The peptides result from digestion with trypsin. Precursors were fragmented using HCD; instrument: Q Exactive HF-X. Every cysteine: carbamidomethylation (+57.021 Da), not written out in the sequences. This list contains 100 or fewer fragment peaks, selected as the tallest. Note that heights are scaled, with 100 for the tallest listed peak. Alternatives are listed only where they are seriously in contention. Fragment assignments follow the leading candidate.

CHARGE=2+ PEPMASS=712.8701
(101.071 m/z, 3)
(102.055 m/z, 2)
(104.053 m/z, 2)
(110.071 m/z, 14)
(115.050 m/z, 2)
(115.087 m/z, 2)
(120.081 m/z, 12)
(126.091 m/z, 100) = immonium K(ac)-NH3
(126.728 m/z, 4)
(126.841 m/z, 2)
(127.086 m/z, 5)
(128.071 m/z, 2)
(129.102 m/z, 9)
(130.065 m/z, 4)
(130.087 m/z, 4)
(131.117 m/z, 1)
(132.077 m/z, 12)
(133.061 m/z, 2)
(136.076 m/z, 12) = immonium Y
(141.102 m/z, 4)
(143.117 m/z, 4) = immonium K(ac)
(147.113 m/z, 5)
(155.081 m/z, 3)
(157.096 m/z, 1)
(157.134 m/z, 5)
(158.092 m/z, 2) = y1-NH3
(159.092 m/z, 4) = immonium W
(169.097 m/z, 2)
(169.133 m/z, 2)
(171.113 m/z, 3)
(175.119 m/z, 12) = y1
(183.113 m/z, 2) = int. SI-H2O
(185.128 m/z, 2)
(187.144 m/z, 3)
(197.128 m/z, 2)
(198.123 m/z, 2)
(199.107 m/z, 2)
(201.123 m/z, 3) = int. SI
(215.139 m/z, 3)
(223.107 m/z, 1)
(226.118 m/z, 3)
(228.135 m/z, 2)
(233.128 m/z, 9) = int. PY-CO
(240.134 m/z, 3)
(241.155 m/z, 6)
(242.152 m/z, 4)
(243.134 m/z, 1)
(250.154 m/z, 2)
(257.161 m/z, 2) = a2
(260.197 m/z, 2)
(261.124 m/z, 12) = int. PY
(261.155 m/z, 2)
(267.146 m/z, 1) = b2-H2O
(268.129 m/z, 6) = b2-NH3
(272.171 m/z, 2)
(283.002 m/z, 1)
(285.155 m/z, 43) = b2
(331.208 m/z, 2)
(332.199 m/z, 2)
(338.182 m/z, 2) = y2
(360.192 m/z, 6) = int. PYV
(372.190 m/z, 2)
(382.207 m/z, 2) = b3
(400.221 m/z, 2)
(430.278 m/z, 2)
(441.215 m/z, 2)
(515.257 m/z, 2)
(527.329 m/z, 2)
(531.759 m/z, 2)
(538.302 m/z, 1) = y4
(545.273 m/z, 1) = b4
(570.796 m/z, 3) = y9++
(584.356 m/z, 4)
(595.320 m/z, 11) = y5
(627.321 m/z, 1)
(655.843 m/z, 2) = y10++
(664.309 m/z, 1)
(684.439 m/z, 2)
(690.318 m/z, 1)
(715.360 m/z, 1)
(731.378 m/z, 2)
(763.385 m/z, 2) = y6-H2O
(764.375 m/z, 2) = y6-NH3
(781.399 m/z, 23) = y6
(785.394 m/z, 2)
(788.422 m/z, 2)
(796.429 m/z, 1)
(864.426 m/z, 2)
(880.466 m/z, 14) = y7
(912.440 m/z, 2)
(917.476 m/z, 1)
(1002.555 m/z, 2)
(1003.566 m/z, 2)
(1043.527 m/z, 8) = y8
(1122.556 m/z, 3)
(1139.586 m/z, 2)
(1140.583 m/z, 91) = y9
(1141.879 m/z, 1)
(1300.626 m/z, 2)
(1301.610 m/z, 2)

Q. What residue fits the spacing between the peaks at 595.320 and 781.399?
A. Spacing 186.079 -> tryptophan (W), residue mass 186.079.

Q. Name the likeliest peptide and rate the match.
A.
  NK(+42.01)PYVWGSIYR	almost certain